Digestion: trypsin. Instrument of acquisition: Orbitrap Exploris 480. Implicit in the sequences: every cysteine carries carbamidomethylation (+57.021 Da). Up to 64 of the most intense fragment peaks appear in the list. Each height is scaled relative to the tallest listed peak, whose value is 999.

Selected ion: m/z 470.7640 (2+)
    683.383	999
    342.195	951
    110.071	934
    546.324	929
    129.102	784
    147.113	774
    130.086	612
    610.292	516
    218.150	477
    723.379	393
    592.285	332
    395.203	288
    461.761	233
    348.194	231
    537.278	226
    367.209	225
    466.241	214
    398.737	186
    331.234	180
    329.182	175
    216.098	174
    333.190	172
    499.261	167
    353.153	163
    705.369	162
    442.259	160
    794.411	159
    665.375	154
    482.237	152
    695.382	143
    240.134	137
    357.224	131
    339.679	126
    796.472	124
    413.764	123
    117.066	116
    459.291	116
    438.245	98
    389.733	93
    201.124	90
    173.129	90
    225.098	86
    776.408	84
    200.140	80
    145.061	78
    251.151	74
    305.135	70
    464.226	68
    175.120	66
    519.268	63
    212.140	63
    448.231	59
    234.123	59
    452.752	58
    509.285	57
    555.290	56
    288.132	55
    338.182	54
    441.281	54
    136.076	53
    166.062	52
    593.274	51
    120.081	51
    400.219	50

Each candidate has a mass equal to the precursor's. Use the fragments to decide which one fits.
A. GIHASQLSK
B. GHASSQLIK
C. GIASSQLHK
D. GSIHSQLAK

The answer is GSIHSQLAK, option D. b and y ions with a match: 4 for A, 4 for B, 4 for C and 15 for D.

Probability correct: 99%
Ions assigned:
  147.113 y1
  218.150 y2
  331.234 y3
  459.291 y4
  546.324 y5
  683.383 y6
  342.195 y6^2
  796.472 y7
  398.737 y7^2
  145.061 b2
  395.203 b4
  482.237 b5
  610.292 b6
  723.379 b7
  794.411 b8
  129.102 y1-18
  130.086 y1-17
  200.140 y2-18
  201.124 y2-17
  441.281 y4-18
  665.375 y6-18
  333.190 y6-18^2
  389.733 y7-18^2
  240.134 b3-18
  464.226 b5-18
  592.285 b6-18
  705.369 b7-18
  776.408 b8-18
  117.066 a2
  367.209 a4
  695.382 a7
  461.761 precursor-18^2
  216.098 int SQ
  225.098 int HS
  251.151 int IH
  329.182 int SQL
  338.182 int SIH
  400.219 int SQLA
  466.241 int IHSQ
  110.071 immonium H